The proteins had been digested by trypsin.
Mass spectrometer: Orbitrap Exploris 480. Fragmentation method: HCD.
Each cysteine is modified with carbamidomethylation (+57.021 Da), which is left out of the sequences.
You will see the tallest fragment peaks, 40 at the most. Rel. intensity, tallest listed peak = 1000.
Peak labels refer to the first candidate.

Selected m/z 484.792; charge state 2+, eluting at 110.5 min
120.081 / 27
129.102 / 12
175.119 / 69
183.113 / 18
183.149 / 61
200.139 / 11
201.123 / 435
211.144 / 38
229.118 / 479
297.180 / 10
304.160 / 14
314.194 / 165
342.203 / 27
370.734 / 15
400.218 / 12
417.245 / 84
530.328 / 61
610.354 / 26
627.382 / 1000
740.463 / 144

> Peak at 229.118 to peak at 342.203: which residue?
They sit 113.085 apart, and that matches leucine or isoleucine (L/I) (residue mass 113.084).

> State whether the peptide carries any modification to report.
No, nothing to report.

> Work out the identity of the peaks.
175.119 [y(1)] | 304.160 [y(2)] | 417.245 [y(3)] | 530.328 [y(4)] | 627.382 [y(5)] | 314.194 [y(5) 2+] | 740.463 [y(6)] | 370.734 [y(6) 2+] | 229.118 [b(2)] | 342.203 [b(3)] | 400.218 [y(3)-NH3] | 610.354 [y(5)-NH3] | 201.123 [a(2)] | 183.149 [internal-LP-CO] | 211.144 [internal-LP]

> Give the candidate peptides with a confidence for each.
DLLPILER 0.90; or EVLPLLER 0.10
Another sequence also explains some of the peaks.

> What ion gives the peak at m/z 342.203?
Peak at m/z 342.203, assigned b(3): the first 3 residues (DLL), charge 1+.